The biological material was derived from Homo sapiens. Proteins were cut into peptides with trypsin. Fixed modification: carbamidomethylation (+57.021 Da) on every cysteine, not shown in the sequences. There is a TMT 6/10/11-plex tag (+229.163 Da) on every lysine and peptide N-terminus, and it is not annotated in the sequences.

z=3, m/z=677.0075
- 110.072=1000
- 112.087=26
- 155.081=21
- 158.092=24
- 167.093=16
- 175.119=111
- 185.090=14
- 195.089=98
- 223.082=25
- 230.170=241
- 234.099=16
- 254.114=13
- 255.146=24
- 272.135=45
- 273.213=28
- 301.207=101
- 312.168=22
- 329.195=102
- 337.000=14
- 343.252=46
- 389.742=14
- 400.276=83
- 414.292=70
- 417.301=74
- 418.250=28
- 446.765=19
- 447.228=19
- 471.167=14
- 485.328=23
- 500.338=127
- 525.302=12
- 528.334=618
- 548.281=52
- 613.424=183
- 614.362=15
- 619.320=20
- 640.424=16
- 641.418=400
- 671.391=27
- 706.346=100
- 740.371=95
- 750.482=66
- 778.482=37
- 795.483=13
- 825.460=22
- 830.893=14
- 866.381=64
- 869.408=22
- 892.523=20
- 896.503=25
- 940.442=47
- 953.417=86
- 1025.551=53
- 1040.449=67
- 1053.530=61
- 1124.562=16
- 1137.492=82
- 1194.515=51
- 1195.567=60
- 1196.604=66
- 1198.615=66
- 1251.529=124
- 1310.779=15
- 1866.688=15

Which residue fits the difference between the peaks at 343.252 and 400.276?
Here the gap is 57.024, a match for glycine (G) with its residue mass of 57.021.

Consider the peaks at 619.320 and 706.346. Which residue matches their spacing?
The step is 87.026; serine (S) has residue mass 87.032 and matches it.

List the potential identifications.
LGQLHGGPSSCSATGTNR - high, 99%

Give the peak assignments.
110.072 [imm H], 112.087 [imm R-NH3], 155.081 [internal GP], 158.092 [y1-NH3], 167.093 [internal HG-CO], 175.119 [y1], 195.089 [internal HG], 230.170 [intact tag], 272.135 [y2-NH3], 343.252 [b1], 389.742 [b5++], 400.276 [b2], 418.250 [b6++], 446.765 [b7++], 447.228 [y4], 500.338 [a3], 528.334 [b3], 548.281 [y5], 613.424 [a4], 619.320 [y6], 641.418 [b4], 706.346 [y7], 750.482 [a5], 778.482 [b5], 866.381 [y8], 892.523 [b7], 953.417 [y9], 1040.449 [y10], 1137.492 [y11], 1194.515 [y12], 1251.529 [y13]

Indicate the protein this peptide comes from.
Protease 1 (P15636, Achromobacter lyticus), residues 411 to 428.